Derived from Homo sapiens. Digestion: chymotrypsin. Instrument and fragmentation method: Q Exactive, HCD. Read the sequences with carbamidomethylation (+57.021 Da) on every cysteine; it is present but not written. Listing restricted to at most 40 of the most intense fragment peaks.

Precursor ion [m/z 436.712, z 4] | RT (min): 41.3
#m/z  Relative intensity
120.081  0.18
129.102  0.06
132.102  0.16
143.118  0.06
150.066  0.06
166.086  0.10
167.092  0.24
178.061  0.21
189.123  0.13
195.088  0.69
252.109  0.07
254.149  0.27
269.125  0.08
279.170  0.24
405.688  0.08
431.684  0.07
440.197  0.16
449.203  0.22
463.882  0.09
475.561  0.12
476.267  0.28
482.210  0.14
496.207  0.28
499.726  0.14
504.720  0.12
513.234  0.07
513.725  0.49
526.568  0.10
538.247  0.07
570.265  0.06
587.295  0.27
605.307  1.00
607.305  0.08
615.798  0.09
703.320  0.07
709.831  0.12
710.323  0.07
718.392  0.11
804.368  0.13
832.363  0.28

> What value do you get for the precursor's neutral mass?
Applying (m/z − 1.00728) × 4 yields 1742.819 Da.

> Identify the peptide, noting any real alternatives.
GHGMDRVGSEIERMGL (prob. 0.99)

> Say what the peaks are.
- y1, 132.102
- y2, 189.123
- y4, 476.267
- y5, 605.307
- y6, 718.392
- b2, 195.088
- b3, 252.109
- b8(2+), 405.688
- b9(2+), 449.203
- b10(2+), 513.725
- b11(2+), 570.265
- b13(3+), 475.561
- b15(3+), 538.247
- y5-H2O, 587.295
- b9-H2O(2+), 440.197
- b10-H2O(2+), 504.720
- a2, 167.092

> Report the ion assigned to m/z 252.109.
At m/z 252.109: b3, corresponding to the first 3 residues (GHG), charge 1+.